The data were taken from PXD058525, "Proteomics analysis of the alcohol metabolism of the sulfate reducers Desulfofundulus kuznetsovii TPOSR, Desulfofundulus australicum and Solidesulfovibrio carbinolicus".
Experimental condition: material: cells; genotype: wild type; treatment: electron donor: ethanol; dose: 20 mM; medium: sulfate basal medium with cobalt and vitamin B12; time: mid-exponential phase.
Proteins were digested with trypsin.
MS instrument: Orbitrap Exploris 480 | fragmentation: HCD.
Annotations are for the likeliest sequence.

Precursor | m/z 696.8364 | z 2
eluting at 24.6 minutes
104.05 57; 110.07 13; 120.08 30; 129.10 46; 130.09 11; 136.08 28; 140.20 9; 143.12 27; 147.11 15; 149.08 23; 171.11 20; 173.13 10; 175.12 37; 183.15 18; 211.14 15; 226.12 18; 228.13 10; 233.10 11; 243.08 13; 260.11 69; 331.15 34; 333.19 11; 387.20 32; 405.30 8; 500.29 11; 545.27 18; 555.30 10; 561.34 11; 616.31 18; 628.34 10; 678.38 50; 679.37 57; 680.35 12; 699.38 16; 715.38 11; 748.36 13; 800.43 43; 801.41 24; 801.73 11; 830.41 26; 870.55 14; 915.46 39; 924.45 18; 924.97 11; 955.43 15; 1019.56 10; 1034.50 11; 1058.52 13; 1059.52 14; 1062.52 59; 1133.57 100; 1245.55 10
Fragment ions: [(387.20, "y3"), (500.29, "y4"), (628.34, "y5"), (699.38, "y6"), (800.43, "y7"), (915.46, "y8"), (1062.52, "y9"), (1133.57, "y10"), (260.11, "b2"), (331.15, "b3"), (243.08, "b2-17"), (183.15, "internal-LP-28"), (211.14, "internal-LP"), (104.05, "M immonium"), (120.08, "F immonium")]
Potential peptides:
1. MQAFDTAQLPRD | 99%
Modified residues: none
Molecular formula: C59H93N17O20S
Monoisotopic mass: 1391.6503 Da
Intensity explained: 45%
Bond coverage: 8 of 11
Precursor neutral mass: 1391.658 Da